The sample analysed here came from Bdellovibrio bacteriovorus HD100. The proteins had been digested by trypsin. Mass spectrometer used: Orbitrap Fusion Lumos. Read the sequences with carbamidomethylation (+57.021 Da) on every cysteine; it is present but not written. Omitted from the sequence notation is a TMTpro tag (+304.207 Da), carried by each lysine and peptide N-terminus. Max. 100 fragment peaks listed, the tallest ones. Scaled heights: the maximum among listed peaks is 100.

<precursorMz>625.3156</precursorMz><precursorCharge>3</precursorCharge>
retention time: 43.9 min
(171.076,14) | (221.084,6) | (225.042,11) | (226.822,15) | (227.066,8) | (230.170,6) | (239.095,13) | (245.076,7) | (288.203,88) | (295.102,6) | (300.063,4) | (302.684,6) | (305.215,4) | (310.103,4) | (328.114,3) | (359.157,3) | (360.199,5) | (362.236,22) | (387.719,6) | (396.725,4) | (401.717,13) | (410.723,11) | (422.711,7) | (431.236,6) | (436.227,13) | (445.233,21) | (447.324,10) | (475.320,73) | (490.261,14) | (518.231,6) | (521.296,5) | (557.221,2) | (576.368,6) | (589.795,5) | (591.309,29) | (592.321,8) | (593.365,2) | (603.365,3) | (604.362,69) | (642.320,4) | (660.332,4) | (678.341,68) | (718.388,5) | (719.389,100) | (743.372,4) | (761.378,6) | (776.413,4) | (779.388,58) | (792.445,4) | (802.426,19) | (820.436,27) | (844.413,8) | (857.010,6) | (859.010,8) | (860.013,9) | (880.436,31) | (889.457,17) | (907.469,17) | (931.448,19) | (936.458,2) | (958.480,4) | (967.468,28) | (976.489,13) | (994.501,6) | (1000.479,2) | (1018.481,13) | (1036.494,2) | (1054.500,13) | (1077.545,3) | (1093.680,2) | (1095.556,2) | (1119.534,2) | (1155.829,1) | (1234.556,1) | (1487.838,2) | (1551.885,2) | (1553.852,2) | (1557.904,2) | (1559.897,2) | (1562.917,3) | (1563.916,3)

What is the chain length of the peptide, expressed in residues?
15 residues in total.

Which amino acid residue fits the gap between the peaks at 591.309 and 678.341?
The interval measures 87.032 and matches serine (S), residue mass 87.032.

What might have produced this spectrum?
GIEDTSSTTSTSDLR
P(correct): 0.99
Not ruled out: none

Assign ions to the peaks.
227.066 -> internal-ED-18; 245.076 -> internal-ED; 288.203 -> y(2); 305.215 -> whole tag; 362.236 -> b(1); 447.324 -> a(2); 475.320 -> b(2); 490.261 -> y(4); 576.368 -> a(3); 591.309 -> y(5); 604.362 -> b(3); 660.332 -> y(6)-18; 678.341 -> y(6); 719.389 -> b(4); 761.378 -> y(7)-18; 779.388 -> y(7); 792.445 -> a(5); 802.426 -> b(5)-18; 820.436 -> b(5); 880.436 -> y(8); 889.457 -> b(6)-18; 907.469 -> b(6); 967.468 -> y(9); 976.489 -> b(7)-18; 994.501 -> b(7); 1036.494 -> y(10)-18; 1054.500 -> y(10); 1077.545 -> b(8)-18; 1095.556 -> b(8)